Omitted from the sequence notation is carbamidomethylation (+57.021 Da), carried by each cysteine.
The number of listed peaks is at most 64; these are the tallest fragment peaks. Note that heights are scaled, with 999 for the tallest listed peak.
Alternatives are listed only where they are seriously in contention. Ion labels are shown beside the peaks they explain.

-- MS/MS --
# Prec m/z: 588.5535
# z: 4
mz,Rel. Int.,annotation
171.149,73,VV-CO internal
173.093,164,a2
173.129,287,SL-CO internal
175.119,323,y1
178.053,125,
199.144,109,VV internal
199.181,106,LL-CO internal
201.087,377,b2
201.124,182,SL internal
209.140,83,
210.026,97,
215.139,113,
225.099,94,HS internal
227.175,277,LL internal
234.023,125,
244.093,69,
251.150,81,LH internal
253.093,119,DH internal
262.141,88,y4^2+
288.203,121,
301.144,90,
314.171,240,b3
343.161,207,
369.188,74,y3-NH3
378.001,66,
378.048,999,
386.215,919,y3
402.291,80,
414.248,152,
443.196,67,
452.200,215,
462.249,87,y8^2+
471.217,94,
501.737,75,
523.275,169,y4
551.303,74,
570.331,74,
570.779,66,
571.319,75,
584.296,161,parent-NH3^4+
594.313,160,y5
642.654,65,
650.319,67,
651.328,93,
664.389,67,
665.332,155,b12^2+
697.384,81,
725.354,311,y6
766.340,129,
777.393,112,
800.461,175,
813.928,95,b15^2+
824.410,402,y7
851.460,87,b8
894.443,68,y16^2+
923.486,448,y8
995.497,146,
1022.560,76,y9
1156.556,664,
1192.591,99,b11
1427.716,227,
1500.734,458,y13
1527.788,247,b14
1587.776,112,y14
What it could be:
- AELLHSLSPEDHVVVMAHPNR [almost certain, 99%]
Modified residues: none
Formula: C102H163N31O31S
Precursor error: -0.1 ppm
Cleavages seen: 14 of 20
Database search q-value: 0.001
Protein match: Actin-like protein 9 (Actl9, Q8CG27)
Protein positions: 355-375
Precursor neutral mass: 2350.185 Da
Order taken from the database: A1-E2, L4-H5, S6-L7, P9-D11, P19-N20

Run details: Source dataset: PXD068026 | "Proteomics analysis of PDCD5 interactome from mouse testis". Sample origin: Mus musculus. Experimental condition: material: testis; genotype: wild type; extract: PDCD5 immunoprecipitate. Peptides were generated by digestion with trypsin. Acquisition was done on Q Exactive Plus. Fragment m/z values are singly charged equivalents where a charge could be assigned, and as recorded otherwise.